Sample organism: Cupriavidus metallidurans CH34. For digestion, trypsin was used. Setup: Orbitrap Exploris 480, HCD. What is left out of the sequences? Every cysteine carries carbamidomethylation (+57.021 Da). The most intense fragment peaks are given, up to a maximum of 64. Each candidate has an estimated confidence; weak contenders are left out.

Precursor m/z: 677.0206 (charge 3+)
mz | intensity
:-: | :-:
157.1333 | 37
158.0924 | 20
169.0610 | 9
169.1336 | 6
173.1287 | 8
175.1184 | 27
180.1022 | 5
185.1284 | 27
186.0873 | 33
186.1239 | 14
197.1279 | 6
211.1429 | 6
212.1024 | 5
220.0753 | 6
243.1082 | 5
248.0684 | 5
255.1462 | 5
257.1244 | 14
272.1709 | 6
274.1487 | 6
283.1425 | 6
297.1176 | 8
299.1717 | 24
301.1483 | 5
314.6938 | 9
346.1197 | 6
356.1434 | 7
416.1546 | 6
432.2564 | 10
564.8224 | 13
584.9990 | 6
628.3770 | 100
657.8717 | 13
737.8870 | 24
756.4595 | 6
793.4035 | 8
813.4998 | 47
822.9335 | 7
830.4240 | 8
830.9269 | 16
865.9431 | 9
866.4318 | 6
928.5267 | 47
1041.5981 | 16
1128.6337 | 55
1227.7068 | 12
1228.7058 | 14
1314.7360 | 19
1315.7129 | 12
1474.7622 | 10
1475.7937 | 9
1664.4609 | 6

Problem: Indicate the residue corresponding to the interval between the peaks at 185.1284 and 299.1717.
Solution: The peaks are 114.0433 apart, matching asparagine (N) with residue mass 114.0429.

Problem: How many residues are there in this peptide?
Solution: Length: 20 residues.

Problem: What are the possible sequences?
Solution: LANAGQCSVSIDGKPVTGVR (secure, 99%)

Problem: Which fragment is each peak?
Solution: 157.1333 a(2) | 158.0924 y(1)-NH3 | 169.1336 PV-CO internal | 175.1184 y(1) | 185.1284 b(2) | 186.0873 AN internal | 186.1239 GK internal | 197.1279 PV internal | 220.0753 CS-CO internal | 243.1082 NAG internal | 248.0684 CS internal | 257.1244 ANA internal | 299.1717 b(3) | 301.1483 DGK internal | 314.6938 y(6)²⁺ | 346.1197 GQC internal | 432.2564 y(4) | 564.8224 y(11)²⁺ | 628.3770 y(6) | 657.8717 y(13)²⁺ | 737.8870 y(14)²⁺ | 793.4035 y(15)-NH3²⁺ | 813.4998 y(8) | 830.4240 y(16)²⁺ | 865.9431 y(17)²⁺ | 928.5267 y(9) | 1041.5981 y(10) | 1128.6337 y(11) | 1227.7068 y(12) | 1228.7058 y(12) isotope | 1314.7360 y(13) | 1474.7622 y(14)

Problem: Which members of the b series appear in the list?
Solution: b2 and b3.

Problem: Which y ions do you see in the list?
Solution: y1, y4, y6, y8, y9, y10, y11, y12, y13, y14, y16 and y17.

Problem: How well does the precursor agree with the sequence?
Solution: We calculate m/z 677.0214, so the error is -1.1 ppm.